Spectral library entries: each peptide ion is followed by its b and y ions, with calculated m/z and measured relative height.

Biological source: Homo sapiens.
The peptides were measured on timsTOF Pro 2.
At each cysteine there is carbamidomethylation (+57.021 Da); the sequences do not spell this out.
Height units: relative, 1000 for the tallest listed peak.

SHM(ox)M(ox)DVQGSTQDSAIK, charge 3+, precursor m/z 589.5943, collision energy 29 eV
431.165 (1000) <b7^2>,
533.293 (336) <y5>,
634.196 (463) <b5>,
661.352 (325) <y6>,
733.264 (362) <b6>,
849.431 (284) <y8>,
861.323 (470) <b7>,
906.453 (343) <y9>,
1034.511 (433) <y10>

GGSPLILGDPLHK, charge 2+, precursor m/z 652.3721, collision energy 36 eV
202.082 (414) <b3>,
397.256 (103) <y3>,
412.219 (569) <b5>,
494.309 (858) <y4>,
525.303 (310) <b6>,
609.336 (517) <y5>,
638.387 (310) <b7>,
666.357 (763) <y6>,
695.409 (323) <b8>,
779.441 (1000) <y7>,
810.436 (375) <b9>,
892.525 (535) <y8>,
1005.609 (646) <y9>,
1102.662 (371) <y10>

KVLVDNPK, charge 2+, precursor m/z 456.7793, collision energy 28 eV
244.166 (419) <y2>,
341.255 (389) <b3>,
473.235 (408) <y4>,
555.350 (371) <b5>,
572.304 (367) <y5>,
669.393 (540) <b6>,
685.388 (1000) <y6>,
766.446 (318) <b7>,
784.456 (629) <y7>

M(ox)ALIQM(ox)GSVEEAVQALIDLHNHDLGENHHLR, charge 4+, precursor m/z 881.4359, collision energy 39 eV
332.164 (248) <b3>,
425.262 (462) <y3>,
445.248 (459) <b4>,
562.321 (231) <y4>,
573.307 (459) <b5>,
676.364 (294) <y5>,
720.342 (231) <b6>,
739.853 (333) <y12^2>,
777.363 (337) <b7>,
796.395 (432) <y13^2>,
853.909 (406) <y14^2>,
862.428 (1000) <y7>,
864.395 (353) <b8>,
910.451 (419) <y15^2>,
963.464 (304) <b9>,
966.993 (426) <y16^2>,
1002.512 (274) <y17^2>,
1066.541 (294) <y18^2>,
1091.548 (40) <b20^2>,
1092.506 (132) <b10>,
1116.075 (386) <y19^2>,
1148.569 (221) <b21^2>,
1151.594 (393) <y20^2>,
1216.115 (356) <y21^2>,
1217.099 (267) <b22^2>,
1221.549 (363) <b11>,
1274.612 (617) <b23^2>,
1280.636 (416) <y22^2>,
1292.586 (241) <b12>,
1331.154 (396) <b24^2>,
1373.686 (409) <y24^2>,
1391.655 (201) <b13>

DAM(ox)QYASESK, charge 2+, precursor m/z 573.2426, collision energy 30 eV
334.107 (870) <b3>,
363.187 (741) <y3>,
450.219 (611) <y4>,
462.165 (546) <b4>,
521.257 (492) <y5>,
625.229 (1000) <b5>,
684.320 (616) <y6>,
812.378 (746) <y7>,
959.414 (670) <y8>

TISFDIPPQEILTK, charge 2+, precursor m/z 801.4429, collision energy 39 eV
302.171 (1000) <b3>,
564.266 (323) <b5>,
677.350 (295) <b6>,
774.403 (488) <b7>,
828.483 (327) <y7>,
925.535 (760) <y8>,
1038.619 (413) <y9>,
1153.646 (283) <y10>,
1300.715 (209) <y11>,
1387.747 (406) <y12>